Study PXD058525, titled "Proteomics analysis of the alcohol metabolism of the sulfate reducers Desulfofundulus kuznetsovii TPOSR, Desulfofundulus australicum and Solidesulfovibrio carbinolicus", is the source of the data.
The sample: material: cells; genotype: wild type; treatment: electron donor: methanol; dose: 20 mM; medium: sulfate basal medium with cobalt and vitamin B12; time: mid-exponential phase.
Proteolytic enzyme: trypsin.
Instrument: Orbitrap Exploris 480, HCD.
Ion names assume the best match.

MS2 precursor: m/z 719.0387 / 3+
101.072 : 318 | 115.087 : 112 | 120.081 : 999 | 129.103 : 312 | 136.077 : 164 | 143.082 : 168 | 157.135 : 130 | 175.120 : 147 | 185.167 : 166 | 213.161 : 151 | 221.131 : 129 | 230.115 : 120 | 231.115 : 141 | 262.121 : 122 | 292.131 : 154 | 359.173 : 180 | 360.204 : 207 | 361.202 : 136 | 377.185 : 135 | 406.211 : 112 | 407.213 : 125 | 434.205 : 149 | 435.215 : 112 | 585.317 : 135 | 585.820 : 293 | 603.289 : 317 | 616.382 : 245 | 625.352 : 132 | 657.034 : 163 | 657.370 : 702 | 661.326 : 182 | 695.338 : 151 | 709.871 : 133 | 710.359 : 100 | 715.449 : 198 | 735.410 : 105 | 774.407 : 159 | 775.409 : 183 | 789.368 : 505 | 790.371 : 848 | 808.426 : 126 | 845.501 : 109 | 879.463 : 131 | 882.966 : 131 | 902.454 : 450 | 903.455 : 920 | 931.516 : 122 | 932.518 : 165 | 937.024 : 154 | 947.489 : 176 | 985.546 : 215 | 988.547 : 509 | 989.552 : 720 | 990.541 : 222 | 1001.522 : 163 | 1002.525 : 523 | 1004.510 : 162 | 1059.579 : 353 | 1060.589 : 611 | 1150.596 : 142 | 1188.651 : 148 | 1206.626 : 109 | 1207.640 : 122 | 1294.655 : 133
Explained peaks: 695.34: y6 | 808.43: y7 +L | 879.46: y8 +A | 882.97: y16^2+ | 947.49: y17^2+ +E | 1004.51: y18^2+ +N | 262.12: b2 +FN | 129.10: y1-18 | 101.07: imm. Q | 120.08: imm. F | 136.08: imm. Y
Suggested sequence: FNENTTAELKQALADYQAK, 90%
Modifications: none; Chemical formula: C94H147N25O33; Intensity explained: 18%; Cleavages seen: 6 of 18; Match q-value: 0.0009; Measured neutral mass: 2154.094 Da
Probably mixed in: AASGFVLWQDGGAR, 2+, precursor 717.86. Ions: 143.08: b2 | 175.12: y1 | 230.12: b3 | 360.20: y4 | 434.21: b5 | 603.29: y6 | 789.37: y7 | 902.45: y8 | 1001.52: y9